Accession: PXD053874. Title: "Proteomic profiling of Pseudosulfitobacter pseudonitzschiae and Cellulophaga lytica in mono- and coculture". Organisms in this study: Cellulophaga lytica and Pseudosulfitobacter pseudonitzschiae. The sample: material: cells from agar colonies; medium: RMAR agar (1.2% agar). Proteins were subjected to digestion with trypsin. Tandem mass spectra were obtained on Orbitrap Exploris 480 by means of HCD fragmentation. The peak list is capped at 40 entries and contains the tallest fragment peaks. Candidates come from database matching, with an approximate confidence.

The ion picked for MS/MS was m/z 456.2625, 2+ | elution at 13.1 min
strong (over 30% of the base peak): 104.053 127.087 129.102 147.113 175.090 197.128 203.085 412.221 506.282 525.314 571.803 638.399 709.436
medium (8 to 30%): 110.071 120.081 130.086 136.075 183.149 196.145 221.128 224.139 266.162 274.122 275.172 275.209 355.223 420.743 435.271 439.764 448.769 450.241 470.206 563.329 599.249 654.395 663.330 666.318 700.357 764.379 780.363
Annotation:
m/z 147.113: y1
m/z 275.172: y2
m/z 525.314: y4
m/z 638.399: y5
m/z 709.436: y6
m/z 355.223: y6^2
m/z 420.743: y7^2
m/z 203.085: b2
m/z 274.122: b3
m/z 129.102: y1-H2O
m/z 130.086: y1-NH3
m/z 175.090: a2
m/z 435.271: int ALIH
m/z 104.053: imm. M
m/z 110.071: imm. H
Call: AMALIHQK
Est. probability: 99%
Modifications: none; Molecular formula: C40H70N12O10S; Calculated monoisotopic mass: 910.5059 Da; Precursor error: +5.0 ppm; Cleavages seen: 6 of 7; Source protein: histidine kinase (Celly_2692, F0RAE6); Taxon: Cellulophaga lytica; Order taken from the database: I5-H6